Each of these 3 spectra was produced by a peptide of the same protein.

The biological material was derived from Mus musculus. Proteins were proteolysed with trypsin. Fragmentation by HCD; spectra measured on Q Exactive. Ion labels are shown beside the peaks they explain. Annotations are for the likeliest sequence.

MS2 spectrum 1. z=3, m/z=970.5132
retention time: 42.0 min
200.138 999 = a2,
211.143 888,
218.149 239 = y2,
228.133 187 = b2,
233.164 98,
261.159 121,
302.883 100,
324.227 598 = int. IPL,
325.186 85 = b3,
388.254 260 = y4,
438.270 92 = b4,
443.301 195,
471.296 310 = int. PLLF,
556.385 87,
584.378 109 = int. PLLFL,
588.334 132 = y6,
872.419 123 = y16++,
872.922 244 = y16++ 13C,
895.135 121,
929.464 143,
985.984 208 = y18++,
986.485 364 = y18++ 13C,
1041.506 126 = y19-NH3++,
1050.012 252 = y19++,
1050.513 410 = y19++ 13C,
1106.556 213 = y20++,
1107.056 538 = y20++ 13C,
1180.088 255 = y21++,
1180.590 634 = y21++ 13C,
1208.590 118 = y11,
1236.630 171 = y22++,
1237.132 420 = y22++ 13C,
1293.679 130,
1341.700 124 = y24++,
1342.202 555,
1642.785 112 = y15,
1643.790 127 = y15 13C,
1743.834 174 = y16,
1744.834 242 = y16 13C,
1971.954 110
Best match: NIPLLFLQNITGFMVGRDYEAEGIAK
Probability: 99%
Other candidates: -

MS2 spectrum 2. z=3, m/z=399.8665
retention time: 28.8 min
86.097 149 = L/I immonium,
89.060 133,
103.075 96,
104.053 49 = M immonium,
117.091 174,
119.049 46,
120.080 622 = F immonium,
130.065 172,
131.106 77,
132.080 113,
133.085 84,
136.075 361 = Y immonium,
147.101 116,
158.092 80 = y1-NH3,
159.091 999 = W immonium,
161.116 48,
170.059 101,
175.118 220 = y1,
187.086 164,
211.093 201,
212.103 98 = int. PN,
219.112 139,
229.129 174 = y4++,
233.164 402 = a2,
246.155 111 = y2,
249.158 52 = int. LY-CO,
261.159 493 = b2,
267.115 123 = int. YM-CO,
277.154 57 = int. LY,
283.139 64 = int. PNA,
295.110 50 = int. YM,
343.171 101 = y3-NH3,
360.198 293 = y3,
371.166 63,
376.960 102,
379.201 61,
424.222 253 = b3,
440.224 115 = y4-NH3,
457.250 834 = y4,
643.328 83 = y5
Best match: FLYMWPNAR
Probability: 99%
Other candidates: -

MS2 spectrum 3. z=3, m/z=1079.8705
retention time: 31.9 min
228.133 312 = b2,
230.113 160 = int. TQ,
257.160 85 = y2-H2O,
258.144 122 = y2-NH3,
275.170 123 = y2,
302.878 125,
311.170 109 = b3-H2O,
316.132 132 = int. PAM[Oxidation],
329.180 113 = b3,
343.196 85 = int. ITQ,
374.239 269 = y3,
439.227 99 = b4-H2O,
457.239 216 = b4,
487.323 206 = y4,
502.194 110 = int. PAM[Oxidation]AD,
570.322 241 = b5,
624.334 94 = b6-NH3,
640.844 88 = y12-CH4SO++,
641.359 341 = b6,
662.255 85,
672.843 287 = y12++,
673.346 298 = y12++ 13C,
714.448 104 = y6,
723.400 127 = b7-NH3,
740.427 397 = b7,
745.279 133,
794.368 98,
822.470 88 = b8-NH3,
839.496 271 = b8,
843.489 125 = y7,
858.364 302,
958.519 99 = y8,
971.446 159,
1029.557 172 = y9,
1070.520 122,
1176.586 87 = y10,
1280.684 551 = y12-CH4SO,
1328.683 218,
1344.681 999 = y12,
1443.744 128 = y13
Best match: NITQIAVVMGSC[Carbamidomethyl]TAGGAYVPAM[Oxidation]ADENIIVQK
Probability: 99%
Other candidates: -

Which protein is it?
Methylcrotonoyl-CoA carboxylase beta chain, mitochondrial (Mccc2, Q3ULD5).

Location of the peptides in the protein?
NITQIAVVMGSCTAGGAYVPAMADENIIVQK (205-235), NIPLLFLQNITGFMVGRDYEAEGIAK (395-420), FLYMWPNAR (461-469).

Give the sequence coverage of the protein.
Sequence coverage is 12% (66 of 563 residues).